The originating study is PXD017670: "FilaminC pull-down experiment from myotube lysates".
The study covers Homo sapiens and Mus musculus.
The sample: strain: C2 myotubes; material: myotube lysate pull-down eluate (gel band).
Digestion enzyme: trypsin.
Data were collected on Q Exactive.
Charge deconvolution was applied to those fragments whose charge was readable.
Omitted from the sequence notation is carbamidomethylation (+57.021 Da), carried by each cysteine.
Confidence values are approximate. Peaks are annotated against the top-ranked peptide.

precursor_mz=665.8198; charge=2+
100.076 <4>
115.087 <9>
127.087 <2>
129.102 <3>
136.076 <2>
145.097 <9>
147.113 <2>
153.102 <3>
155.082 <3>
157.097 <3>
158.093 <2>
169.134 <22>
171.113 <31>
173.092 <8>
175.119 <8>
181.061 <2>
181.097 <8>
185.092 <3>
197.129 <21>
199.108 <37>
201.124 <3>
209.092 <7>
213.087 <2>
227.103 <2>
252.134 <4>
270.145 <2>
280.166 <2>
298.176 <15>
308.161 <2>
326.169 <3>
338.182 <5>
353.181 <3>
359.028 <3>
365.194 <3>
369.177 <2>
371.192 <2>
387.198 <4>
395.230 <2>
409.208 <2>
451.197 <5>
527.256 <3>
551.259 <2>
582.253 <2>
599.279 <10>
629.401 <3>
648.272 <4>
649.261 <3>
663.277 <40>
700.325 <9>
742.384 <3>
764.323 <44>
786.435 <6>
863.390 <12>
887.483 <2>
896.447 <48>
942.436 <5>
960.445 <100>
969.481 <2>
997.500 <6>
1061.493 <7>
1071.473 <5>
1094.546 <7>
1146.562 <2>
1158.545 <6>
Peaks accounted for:
960.445: y8
896.447: y8-CH4SO
764.323: y6
663.277: y5
199.108: internal-TP
171.113: internal-TP-CO
169.134: internal-PV-CO
197.129: internal-PV
298.176: internal-TPV
863.390: y7
599.279: y5-CH4SO
145.097: a2
700.325: y6-CH4SO
173.092: b2
181.097: internal-TP-H2O
175.119: y1
1061.493: y9
1094.546: y10-CH4SO
997.500: y9-CH4SO
1158.545: y10
451.197: y3
942.436: y8-H2O
252.134: b3-H2O
387.198: y3-CH4SO
353.181: b4-H2O
185.092: internal-PD-CO
155.082: b2-H2O
201.124: internal-VT
213.087: internal-PD
371.192: b4
395.230: internal-PTPV
270.145: b3
280.166: internal-TPV-H2O
158.093: y1-NH3
ID: ATPTPVTPDM[Oxidation]ER, 99%
PTMs: oxidation on M10 | Calculated monoisotopic mass: 1329.6235 Da | Mass error: +1.2 ppm | Explained intensity: 84% | Organism: Mus musculus